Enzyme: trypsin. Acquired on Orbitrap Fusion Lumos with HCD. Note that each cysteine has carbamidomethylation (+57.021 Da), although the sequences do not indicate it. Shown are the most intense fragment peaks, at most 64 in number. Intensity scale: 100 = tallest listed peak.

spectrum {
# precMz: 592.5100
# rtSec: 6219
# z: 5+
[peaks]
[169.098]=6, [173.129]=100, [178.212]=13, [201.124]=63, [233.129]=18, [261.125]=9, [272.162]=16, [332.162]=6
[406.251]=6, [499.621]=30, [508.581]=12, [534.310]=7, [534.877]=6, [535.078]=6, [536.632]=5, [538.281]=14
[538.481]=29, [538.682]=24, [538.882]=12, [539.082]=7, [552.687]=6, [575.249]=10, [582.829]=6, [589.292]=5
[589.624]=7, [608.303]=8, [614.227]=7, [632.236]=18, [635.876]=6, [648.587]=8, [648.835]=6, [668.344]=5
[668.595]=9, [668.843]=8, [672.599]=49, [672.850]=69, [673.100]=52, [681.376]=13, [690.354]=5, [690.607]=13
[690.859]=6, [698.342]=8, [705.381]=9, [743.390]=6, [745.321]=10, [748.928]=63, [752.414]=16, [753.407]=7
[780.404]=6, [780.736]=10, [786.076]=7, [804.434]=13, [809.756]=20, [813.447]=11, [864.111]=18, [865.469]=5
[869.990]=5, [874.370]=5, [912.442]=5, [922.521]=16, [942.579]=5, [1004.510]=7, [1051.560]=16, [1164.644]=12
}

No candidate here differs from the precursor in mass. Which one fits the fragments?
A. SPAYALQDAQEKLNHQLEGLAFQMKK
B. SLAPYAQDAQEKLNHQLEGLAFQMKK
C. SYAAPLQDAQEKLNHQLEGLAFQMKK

B, peptide SLAPYAQDAQEKLNHQLEGLAFQMKK. Matched b and y ions per candidate: 10 for A, 14 for B and 10 for C.

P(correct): 99%
Identified fragments: 173.129 a2, 201.124 b2, 272.162 b3, 332.162 internal APY, 406.251 y3, 534.310 y4, 538.281 y23⁵⁺, 538.481 y23⁵⁺ isotope, 538.682 y23⁵⁺ 2nd isotope, 538.882 y23⁵⁺ 3rd isotope, 575.249 internal PYAQD, 582.829 y10²⁺, 681.376 y5, 743.390 y19³⁺, 752.414 y6, 786.076 y20³⁺, 809.756 y21³⁺, 864.111 y22³⁺, 922.521 y8, 1051.560 y9, 1164.644 y10